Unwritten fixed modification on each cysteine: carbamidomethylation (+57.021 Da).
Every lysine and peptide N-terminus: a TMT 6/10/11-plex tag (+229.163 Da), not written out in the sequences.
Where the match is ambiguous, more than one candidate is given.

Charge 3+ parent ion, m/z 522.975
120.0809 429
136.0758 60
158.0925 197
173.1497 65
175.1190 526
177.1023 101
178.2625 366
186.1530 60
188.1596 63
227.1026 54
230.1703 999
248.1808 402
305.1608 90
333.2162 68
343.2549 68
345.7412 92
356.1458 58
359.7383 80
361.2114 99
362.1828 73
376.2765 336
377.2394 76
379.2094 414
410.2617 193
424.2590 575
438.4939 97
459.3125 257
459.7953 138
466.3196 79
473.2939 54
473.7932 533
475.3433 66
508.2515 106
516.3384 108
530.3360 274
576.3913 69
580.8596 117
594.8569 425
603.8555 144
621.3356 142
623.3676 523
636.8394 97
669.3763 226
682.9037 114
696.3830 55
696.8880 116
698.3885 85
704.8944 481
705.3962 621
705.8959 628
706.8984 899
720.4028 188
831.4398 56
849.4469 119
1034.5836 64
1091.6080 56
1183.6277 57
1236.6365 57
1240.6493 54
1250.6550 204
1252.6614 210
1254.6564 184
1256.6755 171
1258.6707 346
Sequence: MKEVLEGFR - 99%
Mods: only the fixed ones
Elemental formula: C65[13C]8H121N15[15N]2O18S
Share of listed intensity explained: 44%
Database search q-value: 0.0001
Marked peaks: cleaved tag at 230.1703, b_3++ at 424.2590, b_4++ at 473.7932, y_1+ at 175.1190, b_7++ at 623.3676, immonium F at 120.0809, b_6++ at 594.8569, y_3+ at 379.2094, b_5++ at 530.3360, y_1-NH3+ at 158.0925, y_6+ at 720.4028, y_8++ at 603.8555, y_5+ at 621.3356, y_7+ at 849.4469, y_4+ at 508.2515, b_1+ at 361.2114, y_2-NH3+ at 305.1608, b_2++ at 359.7383, y_3-NH3+ at 362.1828, a_1+ at 333.2162, y_7-H2O+ at 831.4398

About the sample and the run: Source organism: Cricetulus griseus. Sample conditions: tmt channels: CHO-K1-IgG cells, CHL-YN-IgG cells, lung tissue (triplicates); fraction: 24. The proteins were cleaved with trypsin. The mass spectrometer used was Orbitrap Fusion Lumos, with HCD as the fragmentation method.